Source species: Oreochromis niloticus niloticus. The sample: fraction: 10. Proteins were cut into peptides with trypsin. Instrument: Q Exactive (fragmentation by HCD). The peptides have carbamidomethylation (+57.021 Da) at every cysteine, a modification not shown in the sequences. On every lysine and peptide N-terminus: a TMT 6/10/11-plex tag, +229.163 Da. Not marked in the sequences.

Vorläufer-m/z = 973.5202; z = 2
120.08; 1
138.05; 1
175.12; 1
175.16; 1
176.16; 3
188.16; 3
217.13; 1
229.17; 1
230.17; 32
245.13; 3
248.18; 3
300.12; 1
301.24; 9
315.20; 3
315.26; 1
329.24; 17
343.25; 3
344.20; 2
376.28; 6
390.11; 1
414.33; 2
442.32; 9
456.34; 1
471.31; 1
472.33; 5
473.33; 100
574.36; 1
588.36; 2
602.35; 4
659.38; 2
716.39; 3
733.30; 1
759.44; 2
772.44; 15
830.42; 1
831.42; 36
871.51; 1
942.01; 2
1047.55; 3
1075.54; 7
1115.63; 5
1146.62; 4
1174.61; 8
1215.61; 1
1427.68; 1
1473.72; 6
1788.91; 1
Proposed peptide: VLCGGDPFVPSDPK [0.99]
PTMs: only the fixed ones
Backbone bonds with an ion: 11 of 13
Protein's organism: Oreochromis niloticus
Order taken from the database: P7-F8, P10-S11
Fragment matches: y2 (473.33) | b6 (831.42) | whole tag (230.17) | b1 (329.24) | y5 (772.44) | b2 (442.32) | a1 (301.24) | b9 (1174.61) | b8 (1075.54) | b12 (1473.72) | y1 (376.28) | y8 (1115.63) | b3 (602.35) | a9 (1146.62) | a8 (1047.55) | b5 (716.39) | internal PF (245.13) | b4 (659.38) | internal PFV (344.20) | y3 (588.36) | a2 (414.33) | a3 (574.36) | internal PF-CO (217.13) | internal CGGD (390.11) | immonium F (120.08) | y6 (871.51) | internal PSD (300.12)